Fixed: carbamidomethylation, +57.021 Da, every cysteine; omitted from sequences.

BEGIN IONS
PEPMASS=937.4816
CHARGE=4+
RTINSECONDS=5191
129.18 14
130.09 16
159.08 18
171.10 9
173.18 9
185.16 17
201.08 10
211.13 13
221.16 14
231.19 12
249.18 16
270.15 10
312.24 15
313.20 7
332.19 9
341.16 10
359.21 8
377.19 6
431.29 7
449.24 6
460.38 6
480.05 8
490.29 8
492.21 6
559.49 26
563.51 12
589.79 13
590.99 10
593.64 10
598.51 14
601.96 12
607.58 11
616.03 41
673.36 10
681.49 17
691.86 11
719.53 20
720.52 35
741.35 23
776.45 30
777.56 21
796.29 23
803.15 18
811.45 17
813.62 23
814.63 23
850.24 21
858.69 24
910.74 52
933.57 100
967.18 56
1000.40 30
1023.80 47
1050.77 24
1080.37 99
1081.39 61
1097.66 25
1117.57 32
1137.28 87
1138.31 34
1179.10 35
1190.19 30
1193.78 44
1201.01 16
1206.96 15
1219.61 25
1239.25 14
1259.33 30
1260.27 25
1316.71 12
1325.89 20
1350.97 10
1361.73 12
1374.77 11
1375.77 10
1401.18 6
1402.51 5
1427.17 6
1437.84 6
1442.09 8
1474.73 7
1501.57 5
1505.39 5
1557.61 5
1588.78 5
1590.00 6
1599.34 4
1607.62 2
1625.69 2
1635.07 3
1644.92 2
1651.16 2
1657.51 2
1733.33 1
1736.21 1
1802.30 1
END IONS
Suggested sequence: NREEVIFDNLMLNPVSQLSHAIRENTEHLAEK
ID confidence: fairly high
Mods: none
Chemical formula: C161H260N48O53S
Matched intensity: 33%
Backbone bonds with an ion: 10 of 31
Protein match: Centrosomal protein of 170 kDa protein B (Cep170b, Q80U49)
Protein's organism: Mus musculus
Order not shown by the fragments: N1-E3, E4-I6, F7-N9, P14-Q17, L18-H28, L29-E31
Ions assigned: 1080.37: y19++ | 1137.28: y20++ | 1193.78: y21++ | 616.03: b10++ | 720.52: y19+++ | 1117.57: b9 | 1259.33: y22++ | 1000.40: b17++ | 559.49: b9++ | 796.29: y21+++ | 741.35: b6 | 681.49: b11++ | 1201.01: b31+++ | 130.09: y1-NH3 | 129.18: y1-H2O | 1361.73: b11 | 201.08: b3++ | 1474.73: b12 | 460.38: y4 | 1588.78: b13

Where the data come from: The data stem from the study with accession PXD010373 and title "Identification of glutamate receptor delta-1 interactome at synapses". organism=Mus musculus. The study maps proteins that bind the glutamate receptor delta-1 (GluD1) at developing synapses, to explain how it organises inhibitory synapses. GluD1 was immunoprecipitated from synaptic membrane fractions of postnatal day 15 mouse brains in three independent replicates, each compared with a control pull-down using total rabbit IgG. Proteolytic enzyme: trypsin. The peptide ions were fragmented by HCD; the mass spectrometer was Orbitrap Fusion Lumos. Fragment m/z values are accurate only to about 0.5.